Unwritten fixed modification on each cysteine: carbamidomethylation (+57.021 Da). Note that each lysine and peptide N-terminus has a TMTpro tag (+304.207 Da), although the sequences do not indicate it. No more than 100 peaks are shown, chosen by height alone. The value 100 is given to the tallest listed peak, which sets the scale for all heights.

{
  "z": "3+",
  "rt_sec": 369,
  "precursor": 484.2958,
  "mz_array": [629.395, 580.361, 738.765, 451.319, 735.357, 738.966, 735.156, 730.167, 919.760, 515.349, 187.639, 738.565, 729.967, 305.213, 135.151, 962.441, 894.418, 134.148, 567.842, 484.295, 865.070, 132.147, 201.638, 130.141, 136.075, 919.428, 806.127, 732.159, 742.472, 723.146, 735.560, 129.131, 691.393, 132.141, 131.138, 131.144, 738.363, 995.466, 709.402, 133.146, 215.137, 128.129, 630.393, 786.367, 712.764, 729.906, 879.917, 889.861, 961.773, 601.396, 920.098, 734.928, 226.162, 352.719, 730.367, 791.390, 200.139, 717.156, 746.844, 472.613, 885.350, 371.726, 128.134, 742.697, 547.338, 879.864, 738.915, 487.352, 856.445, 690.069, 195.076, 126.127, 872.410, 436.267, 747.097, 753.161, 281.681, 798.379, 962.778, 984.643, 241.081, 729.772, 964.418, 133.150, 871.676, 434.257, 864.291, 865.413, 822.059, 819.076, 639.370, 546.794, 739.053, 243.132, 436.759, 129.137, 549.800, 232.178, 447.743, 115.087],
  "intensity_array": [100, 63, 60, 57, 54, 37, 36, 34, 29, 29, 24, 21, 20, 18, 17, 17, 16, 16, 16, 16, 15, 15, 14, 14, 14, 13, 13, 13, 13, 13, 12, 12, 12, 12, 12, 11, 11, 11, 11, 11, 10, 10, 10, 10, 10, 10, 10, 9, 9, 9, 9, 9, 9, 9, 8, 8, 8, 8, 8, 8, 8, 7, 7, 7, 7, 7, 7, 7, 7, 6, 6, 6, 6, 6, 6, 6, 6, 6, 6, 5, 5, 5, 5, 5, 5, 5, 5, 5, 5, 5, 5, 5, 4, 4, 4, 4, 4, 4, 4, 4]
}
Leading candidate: PLNLEEK - 60%
Observed mass: 1449.866 Da
Interpreted peaks: 629.395: b3 | 580.361: y2 | 451.319: y1 | 515.349: b2 | 305.213: intact tag | 135.151: tag reporter | 134.148: tag reporter | 484.295: p^3+ | 132.147: tag reporter | 130.141: tag reporter | 742.472: b4 | 129.131: tag reporter | 691.393: y3-H2O | 132.141: tag reporter | 131.138: tag reporter | 131.144: tag reporter | 709.402: y3 | 133.146: tag reporter | 128.129: tag reporter | 630.393: b3 M+1 | 601.396: a3 | 226.162: y1^2+ | 128.134: tag reporter | 487.352: a2 | 126.127: tag reporter | 281.681: y2-H2O^2+ | 133.150: tag reporter | 129.137: tag reporter

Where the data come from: The analysed material came from Homo sapiens. Recorded for this sample: run type: fraction series; material: spinal cord tissue; extract: high-pH reversed-phase peptide fraction; fraction: 86. Protease: trypsin. Tandem mass spectra were obtained on Orbitrap Astral by means of HCD fragmentation.